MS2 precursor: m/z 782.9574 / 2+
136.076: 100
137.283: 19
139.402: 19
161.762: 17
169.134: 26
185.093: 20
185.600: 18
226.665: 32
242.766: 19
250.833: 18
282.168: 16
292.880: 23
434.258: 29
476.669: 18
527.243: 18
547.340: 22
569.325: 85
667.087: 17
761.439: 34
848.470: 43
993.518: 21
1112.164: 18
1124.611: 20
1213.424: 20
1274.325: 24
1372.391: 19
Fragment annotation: b1 +(tmtpro)-E 434.258 | b2 +I 547.340 | b4 +VD 761.439 | b5 +S 848.470 | b7 +YL 1124.611 | b6-H2O 993.518 | imm. Y 136.076
Peptide: (tmtpro)-EIVDSYLPVIL
Conf.: firm
Molecular formula: C68[13C]7H122N12[15N]2O21
Calculated mass: 1563.9085 Da
Precursor error: -5.2 ppm
Explained intensity: 38%
Bonds covered: 5 of 10
From protein: Prosaposin (PSAP, P07602)
Residues: 108-118
Organism: Homo sapiens
Observed mass: 1563.900 Da

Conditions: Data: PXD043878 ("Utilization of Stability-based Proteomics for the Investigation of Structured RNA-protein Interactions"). Organism: Homo sapiens. Sample conditions: strain: LNCaP; material: nuclear lysate. The proteins were cleaved with trypsin. Setup: Orbitrap Exploris 480, HCD.